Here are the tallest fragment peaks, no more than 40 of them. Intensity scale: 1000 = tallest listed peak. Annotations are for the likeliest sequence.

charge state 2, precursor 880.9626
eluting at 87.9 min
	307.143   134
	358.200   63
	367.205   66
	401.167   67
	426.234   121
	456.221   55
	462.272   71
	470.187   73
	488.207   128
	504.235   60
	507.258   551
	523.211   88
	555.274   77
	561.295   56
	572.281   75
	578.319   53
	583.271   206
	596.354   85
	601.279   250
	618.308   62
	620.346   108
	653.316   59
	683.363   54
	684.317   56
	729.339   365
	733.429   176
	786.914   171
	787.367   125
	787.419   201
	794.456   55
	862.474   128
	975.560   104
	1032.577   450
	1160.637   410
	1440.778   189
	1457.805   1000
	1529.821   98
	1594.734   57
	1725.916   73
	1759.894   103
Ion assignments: 307.143 is y2, 401.167 is b4, 426.234 is internal PSLQ, 470.187 is b5-H2O, 488.207 is b5, 507.258 is y4, 583.271 is b6-H2O, 601.279 is b6, 620.346 is y5, 729.339 is b7, 733.429 is y6, 786.914 is y14(2+), 787.419 is y14(2+) 13C, 862.474 is y7, 975.560 is y8, 1032.577 is y9, 1160.637 is y10, 1440.778 is y13-NH3, 1457.805 is y13
Best match: STDPSLQGIELLSLC[+57.0215]K (0.99)
Molecular formula: C75H129N19O27S | Theoretical neutral mass: 1759.9026 Da | Error: +4.6 ppm | Cleavages seen: 12 of 15 | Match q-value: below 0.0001 | From protein: Large ribosomal subunit protein uL11m (mrpl19, Q9UTK2) | Order not shown by the fragments: S1-T2, S13-L14, C15-K16

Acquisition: Sample origin: Schizosaccharomyces pombe 927. Recorded for this sample: material: mitochondria; extract: anti-cMyc immunoprecipitate. Proteins were proteolysed with trypsin. Instrument used: timsTOF Pro.